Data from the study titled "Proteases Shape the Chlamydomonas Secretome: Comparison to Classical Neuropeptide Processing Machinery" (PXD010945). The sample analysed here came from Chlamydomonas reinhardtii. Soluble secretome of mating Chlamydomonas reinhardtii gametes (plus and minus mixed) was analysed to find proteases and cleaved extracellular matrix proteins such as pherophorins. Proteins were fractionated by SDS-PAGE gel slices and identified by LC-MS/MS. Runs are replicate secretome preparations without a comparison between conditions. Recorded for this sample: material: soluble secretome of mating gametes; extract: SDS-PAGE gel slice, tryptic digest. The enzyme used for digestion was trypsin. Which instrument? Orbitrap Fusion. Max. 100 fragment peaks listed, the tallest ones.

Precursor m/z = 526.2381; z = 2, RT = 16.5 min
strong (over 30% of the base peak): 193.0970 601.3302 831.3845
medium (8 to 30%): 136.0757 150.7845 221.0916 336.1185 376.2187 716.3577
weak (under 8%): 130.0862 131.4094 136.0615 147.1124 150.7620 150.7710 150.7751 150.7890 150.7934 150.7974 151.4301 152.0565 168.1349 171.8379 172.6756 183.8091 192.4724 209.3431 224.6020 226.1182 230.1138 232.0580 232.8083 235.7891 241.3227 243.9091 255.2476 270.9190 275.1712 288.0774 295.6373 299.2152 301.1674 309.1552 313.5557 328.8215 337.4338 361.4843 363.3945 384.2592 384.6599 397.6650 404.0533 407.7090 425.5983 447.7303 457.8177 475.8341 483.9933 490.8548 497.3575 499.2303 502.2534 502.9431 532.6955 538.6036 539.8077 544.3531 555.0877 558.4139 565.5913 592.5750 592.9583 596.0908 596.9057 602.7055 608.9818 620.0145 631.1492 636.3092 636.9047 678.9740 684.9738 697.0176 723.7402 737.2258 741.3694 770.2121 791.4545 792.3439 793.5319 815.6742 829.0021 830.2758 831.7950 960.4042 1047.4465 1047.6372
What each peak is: 147.1124 is y1+, 275.1712 is y2+, 376.2187 is y3+, 601.3302 is y5+, 301.1674 is y5++, 716.3577 is y6+, 831.3845 is y7+, 221.0916 is b2+, 336.1185 is b3+, 130.0862 is y1-NH3+, 193.0970 is a2+, 226.1182 is int(PQ), 230.1138 is int(QT), 136.0757 is imm Y
Possible sequences:
- GYDDPQTQK [very strong]
Modifications: none
Calculated monoisotopic mass: 1050.4618 Da
Error: -0.1 ppm
Cleavages seen: 6 of 8
Taxon: Chlamydomonas reinhardtii
Stretches of unproven order: G1-Y2, P5-Q6